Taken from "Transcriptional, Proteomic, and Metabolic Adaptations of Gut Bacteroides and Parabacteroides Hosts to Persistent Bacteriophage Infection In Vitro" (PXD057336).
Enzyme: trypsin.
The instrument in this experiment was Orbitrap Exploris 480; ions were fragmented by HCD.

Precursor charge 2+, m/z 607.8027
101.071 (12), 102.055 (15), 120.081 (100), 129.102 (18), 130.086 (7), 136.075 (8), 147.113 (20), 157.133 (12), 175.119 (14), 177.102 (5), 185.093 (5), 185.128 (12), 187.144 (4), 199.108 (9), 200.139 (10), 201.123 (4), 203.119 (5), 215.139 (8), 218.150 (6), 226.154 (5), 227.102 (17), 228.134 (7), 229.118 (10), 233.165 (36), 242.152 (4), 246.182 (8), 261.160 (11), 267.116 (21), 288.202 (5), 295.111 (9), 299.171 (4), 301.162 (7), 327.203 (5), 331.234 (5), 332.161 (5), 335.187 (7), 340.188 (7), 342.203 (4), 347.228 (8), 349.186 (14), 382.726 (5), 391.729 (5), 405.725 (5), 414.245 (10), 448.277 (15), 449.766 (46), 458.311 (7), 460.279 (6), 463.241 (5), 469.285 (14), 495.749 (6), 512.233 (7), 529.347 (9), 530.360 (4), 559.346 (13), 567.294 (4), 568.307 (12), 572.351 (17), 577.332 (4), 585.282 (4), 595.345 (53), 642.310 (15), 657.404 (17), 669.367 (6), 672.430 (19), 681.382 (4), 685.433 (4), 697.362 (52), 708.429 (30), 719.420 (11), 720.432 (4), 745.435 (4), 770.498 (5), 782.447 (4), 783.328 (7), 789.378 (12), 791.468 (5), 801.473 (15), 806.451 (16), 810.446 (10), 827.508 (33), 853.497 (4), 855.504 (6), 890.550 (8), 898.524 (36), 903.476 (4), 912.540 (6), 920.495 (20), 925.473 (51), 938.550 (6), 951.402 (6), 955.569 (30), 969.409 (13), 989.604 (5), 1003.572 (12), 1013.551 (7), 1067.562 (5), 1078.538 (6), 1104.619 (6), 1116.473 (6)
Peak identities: [(175.119, "y1 +R"), (288.202, "y2 +L"), (572.351, "y5 +GNI"), (719.420, "y6 +F"), (806.451, "y7 +S"), (920.495, "y8 +N"), (1067.562, "y9 +F"), (295.111, "b2 +M(+15.99)F"), (903.476, "y8-17"), (267.116, "a2"), (120.081, "immonium F")]
Suggested sequence: M(+15.99)FNSFGNILR, very strong
Mods: oxidation on M1
Theoretical neutral mass: 1213.5914 Da
Intensity explained: 18%
Bonds covered: 7 of 9
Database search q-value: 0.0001
From protein: Chorismate synthase (aroC, A0A6N2RBV6)
Protein positions: 1-10
Measured neutral mass: 1213.591 Da
Probably co-isolated: SGRLPGELDPEIVELAK (3+, m/z 608.34): y1 147.113, y2 218.150, b3 301.162, y3 331.234, b4 414.245, y4 460.279, y5 559.346, y6 672.430, b7 697.362, y7 801.473, b8 810.446, y8 898.524, b9 925.473, y9 1013.551